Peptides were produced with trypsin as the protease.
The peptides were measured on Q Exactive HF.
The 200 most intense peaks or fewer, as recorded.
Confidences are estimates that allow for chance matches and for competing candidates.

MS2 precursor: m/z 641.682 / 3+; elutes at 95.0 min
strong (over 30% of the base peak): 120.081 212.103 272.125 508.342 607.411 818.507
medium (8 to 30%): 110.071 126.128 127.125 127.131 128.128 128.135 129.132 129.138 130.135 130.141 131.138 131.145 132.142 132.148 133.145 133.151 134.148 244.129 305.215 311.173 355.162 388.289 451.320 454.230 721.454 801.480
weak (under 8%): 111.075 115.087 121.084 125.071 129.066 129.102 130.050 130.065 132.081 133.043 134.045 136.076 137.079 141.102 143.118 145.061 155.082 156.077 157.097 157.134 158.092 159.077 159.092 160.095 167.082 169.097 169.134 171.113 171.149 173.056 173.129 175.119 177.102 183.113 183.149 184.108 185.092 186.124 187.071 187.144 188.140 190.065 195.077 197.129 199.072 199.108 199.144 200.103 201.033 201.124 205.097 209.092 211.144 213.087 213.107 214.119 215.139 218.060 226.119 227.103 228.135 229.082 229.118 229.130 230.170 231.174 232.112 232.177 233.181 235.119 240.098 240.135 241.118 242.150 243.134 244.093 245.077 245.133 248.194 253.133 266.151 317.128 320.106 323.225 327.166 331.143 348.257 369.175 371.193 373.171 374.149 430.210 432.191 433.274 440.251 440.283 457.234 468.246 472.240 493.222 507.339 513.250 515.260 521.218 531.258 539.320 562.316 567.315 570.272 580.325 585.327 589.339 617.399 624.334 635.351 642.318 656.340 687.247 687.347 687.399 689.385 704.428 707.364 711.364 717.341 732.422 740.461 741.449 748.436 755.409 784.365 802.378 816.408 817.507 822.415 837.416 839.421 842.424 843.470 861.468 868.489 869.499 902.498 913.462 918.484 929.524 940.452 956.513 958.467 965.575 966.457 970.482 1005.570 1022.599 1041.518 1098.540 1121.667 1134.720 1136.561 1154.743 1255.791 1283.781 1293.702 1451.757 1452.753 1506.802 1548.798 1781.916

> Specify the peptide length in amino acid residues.
Residue count: 16.

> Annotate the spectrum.
mz,ion
451.32,y1 +K(+304.21)
508.34,y2 +G
607.41,y3 +V
721.45,y4 +N
818.51,y5 +P
965.58,y6 +F
1022.60,y7 +G
1121.67,y8 +V
173.06,b2 +DG
272.13,b3 +V
371.19,b4 +V
472.24,b5 +T
585.33,b6 +I
802.38,b8 +GC(+57.02)
958.47,b10 +VG
704.43,y4-NH3
801.48,y5-NH3
1005.57,y7-NH3
454.23,b5-H2O
567.32,b6-H2O
624.33,b7-H2O
784.37,b8-H2O
940.45,b10-H2O
145.06,a2
244.13,a3
129.10,int(GV-CO)
143.12,int(IG-CO)
157.10,int(GV)
171.11,int(IG)
171.15,int(VV-CO)
173.13,int(VT-CO)
177.10,int(GF-CO)
183.11,int(VT-H2O)
184.11,int(PN-CO)
186.12,int(NV-CO)
187.14,int(TI-CO)
190.07,int(GC(+57.02)-CO)
197.13,int(TI-H2O)
199.14,int(VV)
201.12,int(VT)
205.10,int(GF)
212.10,int(PN)
214.12,int(NV)
215.14,int(TI)
218.06,int(GC(+57.02))
311.17,int(PNV)
317.13,int(GC(+57.02)V)
331.14,int(IGC(+57.02))
374.15,int(GC(+57.02)VG)
430.21,int(IGC(+57.02)V)
432.19,int(TIGC(+57.02))
120.08,imm. F
133.04,imm. C(cam)
305.22,whole tag
126.13,reporter ion
127.13,reporter ion
127.13,reporter ion
128.13,reporter ion
128.14,reporter ion
129.13,reporter ion
129.14,reporter ion
130.14,reporter ion
130.14,reporter ion
131.14,reporter ion
131.15,reporter ion
132.14,reporter ion
132.15,reporter ion
133.15,reporter ion
133.15,reporter ion
134.15,reporter ion
121.08,imm. F isotope
134.05,imm. C(cam) isotope
213.11,int(PN) isotope
245.13,a3 isotope

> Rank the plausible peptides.
DGVVTIGC(+57.02)VGFPNVGK(+304.21)
Conf.: secure
Other candidates: none close

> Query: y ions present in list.
y1, y2, y3, y4, y5, y6, y7 and y8.

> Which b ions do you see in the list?
b2, b3, b4, b5, b6, b8 and b10.

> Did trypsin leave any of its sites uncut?
No site was missed.